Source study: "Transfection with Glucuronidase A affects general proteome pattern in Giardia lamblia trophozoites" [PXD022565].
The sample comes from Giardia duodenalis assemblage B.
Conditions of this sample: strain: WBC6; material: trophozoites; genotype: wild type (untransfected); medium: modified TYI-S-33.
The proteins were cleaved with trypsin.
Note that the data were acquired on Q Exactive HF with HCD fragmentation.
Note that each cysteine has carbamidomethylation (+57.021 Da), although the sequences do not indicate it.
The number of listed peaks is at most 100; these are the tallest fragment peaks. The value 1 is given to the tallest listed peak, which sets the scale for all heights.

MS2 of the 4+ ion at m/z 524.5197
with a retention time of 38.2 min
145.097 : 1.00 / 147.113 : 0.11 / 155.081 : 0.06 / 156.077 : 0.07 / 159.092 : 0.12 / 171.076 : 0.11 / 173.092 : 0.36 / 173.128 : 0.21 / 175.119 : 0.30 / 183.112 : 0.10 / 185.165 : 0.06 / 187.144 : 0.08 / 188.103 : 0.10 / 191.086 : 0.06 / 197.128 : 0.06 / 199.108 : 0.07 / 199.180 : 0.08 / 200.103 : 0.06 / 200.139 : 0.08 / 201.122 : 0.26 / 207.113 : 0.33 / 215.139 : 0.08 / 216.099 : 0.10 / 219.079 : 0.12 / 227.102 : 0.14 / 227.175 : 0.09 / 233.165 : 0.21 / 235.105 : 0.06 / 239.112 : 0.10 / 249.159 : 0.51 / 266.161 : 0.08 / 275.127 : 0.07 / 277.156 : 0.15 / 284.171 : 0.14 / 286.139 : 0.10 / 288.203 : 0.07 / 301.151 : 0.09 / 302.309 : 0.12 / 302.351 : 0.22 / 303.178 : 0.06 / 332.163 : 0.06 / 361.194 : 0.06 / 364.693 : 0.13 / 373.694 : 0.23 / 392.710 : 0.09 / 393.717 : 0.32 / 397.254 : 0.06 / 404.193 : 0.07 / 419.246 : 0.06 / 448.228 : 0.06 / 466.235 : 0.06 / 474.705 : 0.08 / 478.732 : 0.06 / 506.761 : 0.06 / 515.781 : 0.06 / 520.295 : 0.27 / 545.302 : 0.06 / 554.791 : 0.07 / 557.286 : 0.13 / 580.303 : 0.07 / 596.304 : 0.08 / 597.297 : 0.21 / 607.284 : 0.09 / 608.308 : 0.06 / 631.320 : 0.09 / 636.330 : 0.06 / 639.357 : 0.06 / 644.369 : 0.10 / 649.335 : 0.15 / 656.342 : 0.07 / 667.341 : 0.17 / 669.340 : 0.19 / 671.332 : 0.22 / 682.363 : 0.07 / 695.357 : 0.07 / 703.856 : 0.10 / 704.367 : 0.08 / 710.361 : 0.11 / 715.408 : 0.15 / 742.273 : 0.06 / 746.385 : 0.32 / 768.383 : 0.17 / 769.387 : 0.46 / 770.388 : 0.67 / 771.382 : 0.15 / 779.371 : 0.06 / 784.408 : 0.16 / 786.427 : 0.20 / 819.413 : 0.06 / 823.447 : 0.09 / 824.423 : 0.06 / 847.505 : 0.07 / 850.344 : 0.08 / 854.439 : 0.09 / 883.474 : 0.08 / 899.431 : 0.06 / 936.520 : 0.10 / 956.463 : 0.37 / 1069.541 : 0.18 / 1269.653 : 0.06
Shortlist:
1. TANTSTIHTVIGDINCLHK: 99%
Modified residues: only the fixed ones
Elemental formula: C88H147N27O30S
Monoisotopic mass: 2094.0528 Da
Precursor error: -1.5 ppm
Explained intensity: 26%
Backbone bonds with an ion: 13 of 18
Measured neutral mass: 2094.050 Da
Fragment assignments:
a2 145.097
y8 956.463
b2 173.092
y5 671.332
y9 1069.541
y6 784.408
y2 284.171
y4 557.286
y1 147.113
y12 2+ 703.856
internal IGD 286.139
y6 2+ 392.710
y15 2+ 854.439
y2-H2O 266.161
b14-NH3 2+ 704.367
b13 2+ 656.342
y12-NH3 2+ 695.357
y7 899.431
y3 397.254
y11 1269.653
y8 2+ 478.732
b2-H2O 155.081